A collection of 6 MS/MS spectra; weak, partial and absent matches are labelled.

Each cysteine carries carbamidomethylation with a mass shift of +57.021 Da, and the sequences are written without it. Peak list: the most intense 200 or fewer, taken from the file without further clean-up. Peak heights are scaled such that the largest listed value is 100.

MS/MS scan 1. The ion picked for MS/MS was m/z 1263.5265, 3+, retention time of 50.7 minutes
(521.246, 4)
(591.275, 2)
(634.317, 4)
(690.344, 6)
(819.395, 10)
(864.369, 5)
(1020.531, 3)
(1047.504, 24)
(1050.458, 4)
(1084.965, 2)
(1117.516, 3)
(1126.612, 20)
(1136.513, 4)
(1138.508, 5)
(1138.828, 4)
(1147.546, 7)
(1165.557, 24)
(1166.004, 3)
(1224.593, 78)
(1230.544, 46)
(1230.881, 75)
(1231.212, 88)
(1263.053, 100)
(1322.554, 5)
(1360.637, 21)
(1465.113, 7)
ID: REFITGDVEPTDAES[Phospho]EWHSEN[Deamidated]EEEEKLAGDMK
Reliability: low, 60%
Not ruled out: REFITGDVEPTDAESEWHS[Phospho]ENEEEEKLAGDMK as its M+1 isotope (very low, 15%); REFITGDVEPTDAES[Phospho]EWHSENEEEEKLAGDMK as its M+1 isotope (very low, 10%)
Peaks accounted for (top candidate):
- y5, 521.246
- y6, 634.317
- b7, 819.395
- b15++, 864.369
- b9, 1047.504
- b19-H3PO4++, 1084.965
- y20-H3PO4++, 1166.004
- y23-H3PO4++, 1322.554
- b12, 1360.637
- b25-H3PO4++, 1465.113

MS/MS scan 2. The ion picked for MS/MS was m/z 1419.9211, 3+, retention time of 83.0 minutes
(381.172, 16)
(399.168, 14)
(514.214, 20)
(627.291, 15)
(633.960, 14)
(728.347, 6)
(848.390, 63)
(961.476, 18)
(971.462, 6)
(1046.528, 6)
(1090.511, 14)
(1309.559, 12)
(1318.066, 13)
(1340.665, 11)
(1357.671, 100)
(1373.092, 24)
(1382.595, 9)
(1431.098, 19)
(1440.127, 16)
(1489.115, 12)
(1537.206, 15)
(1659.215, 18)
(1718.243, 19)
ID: DPSVDITQDLVDES[Phospho]EEERFDDMSS[Phospho]PGLELPSCELSR as its M+1 isotope
Reliability: low, 55%
Not ruled out: DPSVDITQDLVDESEEERFDDMS[Phospho]S[Phospho]PGLELPSCELSR as its M+1 isotope (very low, 20%); DPSVDITQDLVDES[Phospho]EEERFDDMS[Phospho]SPGLELPSCELSR as its M+1 isotope (very low, 5%)
Peaks accounted for (top candidate):
- b4-H2O, 381.172
- b5, 514.214
- b6, 627.291
- b7, 728.347
- y7, 848.390
- y8, 961.476
- y9, 1090.511
- b23-H3PO4++, 1318.066
- y12-NH3, 1340.665
- y12, 1357.671
- y24-H3PO4++, 1431.098

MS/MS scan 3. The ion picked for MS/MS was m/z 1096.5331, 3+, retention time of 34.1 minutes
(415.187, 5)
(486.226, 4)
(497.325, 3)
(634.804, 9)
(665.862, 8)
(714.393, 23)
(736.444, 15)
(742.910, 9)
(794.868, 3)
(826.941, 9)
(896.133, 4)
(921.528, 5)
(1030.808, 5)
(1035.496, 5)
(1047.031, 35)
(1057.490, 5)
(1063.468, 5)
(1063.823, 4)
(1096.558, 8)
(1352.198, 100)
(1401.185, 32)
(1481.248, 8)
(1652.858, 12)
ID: DLADAPAEELQEKGS[Phospho]PAGPPPSQGQPAARPPK as its M+1 isotope
Reliability: high, 90%
Peaks accounted for:
- b4, 415.187
- b5, 486.226
- y4, 497.325
- y13++, 665.862
- y14++, 714.393
- y7, 736.444
- y15++, 742.910
- y17++, 826.941
- y9, 921.528
- y27-H3PO4++, 1352.198
- y27++, 1401.185
- y17, 1652.858

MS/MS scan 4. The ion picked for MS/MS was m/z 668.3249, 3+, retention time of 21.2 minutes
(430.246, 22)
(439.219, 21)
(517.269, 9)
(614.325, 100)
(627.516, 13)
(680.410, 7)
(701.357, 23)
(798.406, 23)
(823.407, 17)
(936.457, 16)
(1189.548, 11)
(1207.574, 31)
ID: LKPGGVGAPSSSS[Phospho]PSPSPSAR
Reliability: low, 55%
Not ruled out: LKPGGVGAPS[Phospho]SSSPSPSPSAR (very low, 10%); LKPGGVGAPSSS[Phospho]SPSPSPSAR (very low, 10%); LKPGGVGAPSS[Phospho]SSPSPSPSAR (very low, 10%)
Peaks accounted for (top candidate):
- y4, 430.246
- y5, 517.269
- y6, 614.325
- b8, 680.410
- y7, 701.357
- y8, 798.406

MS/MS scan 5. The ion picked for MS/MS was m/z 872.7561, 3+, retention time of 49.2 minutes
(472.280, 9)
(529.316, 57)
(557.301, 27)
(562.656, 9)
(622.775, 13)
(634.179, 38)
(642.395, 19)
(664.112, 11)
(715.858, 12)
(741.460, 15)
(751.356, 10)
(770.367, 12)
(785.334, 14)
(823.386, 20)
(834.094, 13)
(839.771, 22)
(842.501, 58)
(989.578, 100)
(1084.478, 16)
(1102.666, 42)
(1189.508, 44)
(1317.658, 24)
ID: KIEEAM[Oxidation]DGSET[Phospho]PQLFTVLPEKR as its M+2 isotope
Reliability: low, 55%
Not ruled out: KIEEAM[Oxidation]DGS[Phospho]ETPQLFTVLPEKR as its M+2 isotope (very low, 30%)
Peaks accounted for (top candidate):
- y4, 529.316
- y5, 642.395
- y6, 741.460
- y7, 842.501
- y8, 989.578
- y9, 1102.666
- b11-H3PO4, 1189.508

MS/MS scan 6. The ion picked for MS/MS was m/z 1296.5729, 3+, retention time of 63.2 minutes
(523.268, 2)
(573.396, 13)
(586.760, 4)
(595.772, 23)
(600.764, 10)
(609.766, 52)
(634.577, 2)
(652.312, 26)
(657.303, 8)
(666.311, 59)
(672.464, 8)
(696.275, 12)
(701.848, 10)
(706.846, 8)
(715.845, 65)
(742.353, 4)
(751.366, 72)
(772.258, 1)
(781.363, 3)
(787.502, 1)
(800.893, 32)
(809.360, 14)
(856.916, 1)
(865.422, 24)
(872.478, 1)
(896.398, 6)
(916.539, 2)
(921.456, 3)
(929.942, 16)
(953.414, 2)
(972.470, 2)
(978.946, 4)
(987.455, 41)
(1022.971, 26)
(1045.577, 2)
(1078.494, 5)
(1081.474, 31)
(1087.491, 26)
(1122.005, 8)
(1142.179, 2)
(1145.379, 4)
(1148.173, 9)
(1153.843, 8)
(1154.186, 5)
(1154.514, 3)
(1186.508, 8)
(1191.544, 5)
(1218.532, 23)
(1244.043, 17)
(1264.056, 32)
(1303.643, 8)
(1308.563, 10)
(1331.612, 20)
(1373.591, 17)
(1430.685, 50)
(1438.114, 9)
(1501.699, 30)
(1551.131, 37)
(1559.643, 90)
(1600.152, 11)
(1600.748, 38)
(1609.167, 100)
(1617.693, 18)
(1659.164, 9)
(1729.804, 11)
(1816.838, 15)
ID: QRPHSLSITPEAFDSDEELEDILEEDEDSAEWR
Reliability: very low, 30%
Not ruled out: RSLSQQPQDTFDLEEVQSNSEEEQSQSRWPS[Phospho]R (very low, 25%)
Peaks accounted for (top candidate): no ion series assigned

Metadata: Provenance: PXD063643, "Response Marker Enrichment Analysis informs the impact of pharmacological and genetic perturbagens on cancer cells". The biological source of the sample is Homo sapiens. Protease used: trypsin. The peptides were measured on Q Exactive.